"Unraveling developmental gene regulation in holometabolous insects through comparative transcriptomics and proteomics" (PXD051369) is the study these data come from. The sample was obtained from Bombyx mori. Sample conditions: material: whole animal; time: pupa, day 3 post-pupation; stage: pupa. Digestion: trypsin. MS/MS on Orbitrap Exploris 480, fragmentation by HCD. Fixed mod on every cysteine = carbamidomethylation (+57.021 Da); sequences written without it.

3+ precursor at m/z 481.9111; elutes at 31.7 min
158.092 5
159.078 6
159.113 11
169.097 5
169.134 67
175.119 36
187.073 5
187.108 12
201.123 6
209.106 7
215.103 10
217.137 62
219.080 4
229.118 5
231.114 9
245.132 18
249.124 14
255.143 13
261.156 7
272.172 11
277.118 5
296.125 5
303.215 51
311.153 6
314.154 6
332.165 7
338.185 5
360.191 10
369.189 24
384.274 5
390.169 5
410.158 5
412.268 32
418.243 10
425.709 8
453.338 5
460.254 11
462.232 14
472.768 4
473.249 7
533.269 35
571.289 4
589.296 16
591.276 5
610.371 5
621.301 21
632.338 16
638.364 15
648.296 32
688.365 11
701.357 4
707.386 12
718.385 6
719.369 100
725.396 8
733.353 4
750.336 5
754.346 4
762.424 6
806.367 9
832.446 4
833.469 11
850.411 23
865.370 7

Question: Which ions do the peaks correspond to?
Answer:
y1-NH3: 158.09
y1: 175.12
a4: 384.27
b4: 412.27
y4: 462.23
y5: 591.28
a6: 610.37
b6: 638.36
y6: 648.30
b7-H2O: 707.39
b7: 725.40
y8: 806.37

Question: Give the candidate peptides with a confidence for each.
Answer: RLAAPESAGESAER [confident]

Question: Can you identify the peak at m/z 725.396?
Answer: Identity of m/z 725.396: b7 - the first 7 residues (RLAAPES), charge 1+.